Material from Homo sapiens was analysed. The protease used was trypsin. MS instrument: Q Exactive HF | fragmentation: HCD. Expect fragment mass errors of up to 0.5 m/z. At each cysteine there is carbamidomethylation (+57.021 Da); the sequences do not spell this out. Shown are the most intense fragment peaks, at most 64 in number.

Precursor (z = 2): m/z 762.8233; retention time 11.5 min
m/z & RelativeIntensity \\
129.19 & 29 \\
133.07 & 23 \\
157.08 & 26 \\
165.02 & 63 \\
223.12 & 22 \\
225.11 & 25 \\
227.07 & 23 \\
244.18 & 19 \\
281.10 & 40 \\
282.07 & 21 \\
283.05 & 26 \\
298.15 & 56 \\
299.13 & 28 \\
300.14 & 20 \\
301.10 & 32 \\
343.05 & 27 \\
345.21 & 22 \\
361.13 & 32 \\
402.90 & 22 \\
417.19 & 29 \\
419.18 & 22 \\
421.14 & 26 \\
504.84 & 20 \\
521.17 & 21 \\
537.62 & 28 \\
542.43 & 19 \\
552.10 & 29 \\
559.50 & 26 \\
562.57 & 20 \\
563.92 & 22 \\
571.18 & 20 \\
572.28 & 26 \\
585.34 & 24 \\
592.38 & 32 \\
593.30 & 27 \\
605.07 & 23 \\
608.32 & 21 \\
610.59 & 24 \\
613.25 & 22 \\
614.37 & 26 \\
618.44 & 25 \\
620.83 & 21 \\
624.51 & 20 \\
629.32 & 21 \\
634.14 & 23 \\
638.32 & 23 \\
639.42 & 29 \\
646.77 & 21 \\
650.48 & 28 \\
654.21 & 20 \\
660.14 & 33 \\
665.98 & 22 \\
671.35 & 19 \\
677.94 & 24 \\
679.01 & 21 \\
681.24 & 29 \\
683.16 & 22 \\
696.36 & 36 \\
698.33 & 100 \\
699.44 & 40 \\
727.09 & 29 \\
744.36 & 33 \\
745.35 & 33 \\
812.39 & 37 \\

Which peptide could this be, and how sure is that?
CHTGEKPYMCNK
ID confidence: high

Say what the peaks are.
421.14 y3 | 552.10 y4 | 812.39 y6 | 563.92 y9^2+ | 614.37 y10^2+ | 298.15 b2 | 585.34 b5 | 129.19 y1-H2O | 244.18 y2-NH3 | 133.07 a1

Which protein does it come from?
Zinc finger protein 888 (ZNF888, P0CJ79), residues 263 to 274.

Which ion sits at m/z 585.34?
The signal at m/z 585.34 corresponds to b5, namely the first 5 residues (CHTGE), charge 1+.